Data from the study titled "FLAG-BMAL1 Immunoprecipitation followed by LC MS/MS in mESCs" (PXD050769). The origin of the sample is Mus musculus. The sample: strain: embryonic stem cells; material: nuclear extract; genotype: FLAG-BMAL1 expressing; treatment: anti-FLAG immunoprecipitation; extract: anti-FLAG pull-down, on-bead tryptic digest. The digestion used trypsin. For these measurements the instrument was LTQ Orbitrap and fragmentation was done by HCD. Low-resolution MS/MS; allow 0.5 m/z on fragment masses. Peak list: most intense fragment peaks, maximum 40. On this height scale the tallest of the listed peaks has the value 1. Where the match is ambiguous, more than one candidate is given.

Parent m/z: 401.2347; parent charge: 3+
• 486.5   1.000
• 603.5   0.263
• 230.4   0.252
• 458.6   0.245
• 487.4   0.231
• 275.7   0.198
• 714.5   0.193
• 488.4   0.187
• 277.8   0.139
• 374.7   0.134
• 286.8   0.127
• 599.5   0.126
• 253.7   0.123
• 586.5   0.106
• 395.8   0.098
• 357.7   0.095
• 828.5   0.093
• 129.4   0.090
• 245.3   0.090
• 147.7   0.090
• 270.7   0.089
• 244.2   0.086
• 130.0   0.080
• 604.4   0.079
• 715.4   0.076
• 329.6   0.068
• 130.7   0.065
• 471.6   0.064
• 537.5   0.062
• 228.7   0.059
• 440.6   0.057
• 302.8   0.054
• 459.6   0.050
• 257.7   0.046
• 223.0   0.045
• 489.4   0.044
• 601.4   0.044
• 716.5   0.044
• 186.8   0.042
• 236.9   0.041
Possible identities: {"FKPDAGVLLNK": "very likely"}
Calculated monoisotopic mass: 1200.6867 Da; Share of listed intensity explained: 17%; Bond coverage: 5 of 10; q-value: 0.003; Protein: A disintegrin and metallopeptidase domain 6B (Adam6b, Q6IMH7); Residues: 298-308; Taxon: Mus musculus; Observed mass: 1200.682 Da; Order not fixed by the main ion series: F1-D4, A5-G6, N10-K11
Assigned peaks: 487.4 y4 | 586.5 y5 | 714.5 y7 | 357.7 y7^2 | 828.5 b8 | 471.6 b9^2 | 244.2 y2-NH3 or y4^2